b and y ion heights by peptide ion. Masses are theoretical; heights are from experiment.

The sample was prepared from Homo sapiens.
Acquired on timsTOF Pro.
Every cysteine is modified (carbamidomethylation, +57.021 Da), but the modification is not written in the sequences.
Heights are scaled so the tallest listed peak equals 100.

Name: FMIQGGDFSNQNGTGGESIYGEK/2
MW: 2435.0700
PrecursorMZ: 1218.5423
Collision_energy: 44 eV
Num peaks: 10
333.177 49 y3+
392.200 100 b3+
496.240 66 y4+
696.356 53 y6+
749.329 61 b7+
882.420 78 y8+
939.442 34 y9+
983.429 49 b9+
1097.511 66 y11+
1211.554 54 y12+

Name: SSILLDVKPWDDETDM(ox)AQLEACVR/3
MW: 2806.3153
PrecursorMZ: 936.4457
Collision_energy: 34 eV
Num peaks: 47
274.187 39 y2+
288.155 44 b3+
401.239 30 b4+
434.218 41 y3+
438.224 52 y7++
473.742 15 y8++
505.255 36 y4+
514.324 30 b5+
547.260 66 y9++
570.327 7 b10++
604.774 31 y10++
627.840 24 b11++
629.350 43 b6+
634.298 100 y5+
655.297 32 y11++
685.354 5 b12++
719.819 28 y12++
728.419 5 b7+
747.382 67 y6+
749.875 41 b13++
800.399 15 b14++
834.846 21 y14++
856.514 42 b8+
857.912 20 b15++
875.440 23 y7+
931.430 48 b16++
946.477 21 y8+
966.948 23 b17++
976.412 24 y16++
1030.978 38 b18++
1040.459 32 y17++
1087.520 32 b19++
1089.993 12 y18++
1093.513 16 y9+
1139.646 13 b10+
1147.507 24 y19++
1152.041 25 b20++
1187.560 10 b21++
1204.049 25 y20++
1208.540 26 y10+
1254.673 8 b11+
1260.591 10 y21++
1267.575 9 b22++
1309.588 15 y11+
1317.109 23 b23++
1317.133 23 y22++
1498.742 3 b13+

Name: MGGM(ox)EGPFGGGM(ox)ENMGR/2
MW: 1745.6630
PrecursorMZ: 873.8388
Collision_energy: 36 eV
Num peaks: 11
522.169 77 b5+
606.266 51 y5+
753.302 11 y6+
810.323 100 y7+
823.311 94 b8+
867.345 43 y8+
880.333 40 b9+
924.366 17 y9+
937.354 22 b10+
1168.487 59 y11+
1225.509 9 y12+

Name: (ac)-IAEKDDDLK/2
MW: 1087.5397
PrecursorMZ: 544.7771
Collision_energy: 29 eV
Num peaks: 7
260.197 100 y2+
375.224 82 y3+
490.251 91 y4+
599.304 70 b5+
714.330 51 b6+
829.357 57 b7+
862.415 51 y7+

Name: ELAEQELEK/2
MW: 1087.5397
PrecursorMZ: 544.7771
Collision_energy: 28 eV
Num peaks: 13
243.134 35 b2+
276.155 17 y2+
314.171 9 b3+
389.239 15 y3+
443.214 24 b4+
518.282 39 y4+
571.272 14 b5+
646.341 39 y5+
700.315 22 b6+
775.383 24 y6+
813.399 10 b7+
846.420 100 y7+
959.504 9 y8+

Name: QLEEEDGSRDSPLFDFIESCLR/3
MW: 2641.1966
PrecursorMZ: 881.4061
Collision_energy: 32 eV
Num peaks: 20
448.234 65 y3+
535.266 91 y4+
593.782 79 y9++
623.763 79 b11++
664.308 37 y5+
698.850 54 y11++
728.831 76 b13++
744.305 36 b6+
777.392 90 y6+
802.365 94 b14++
859.879 79 b15++
924.461 46 y7+
949.957 100 y16++
1039.488 24 y8+
1054.476 44 b18++
1071.992 37 y18++
1186.556 8 y9+
1201.034 90 y20++
1246.518 37 b11+
1299.640 16 y10+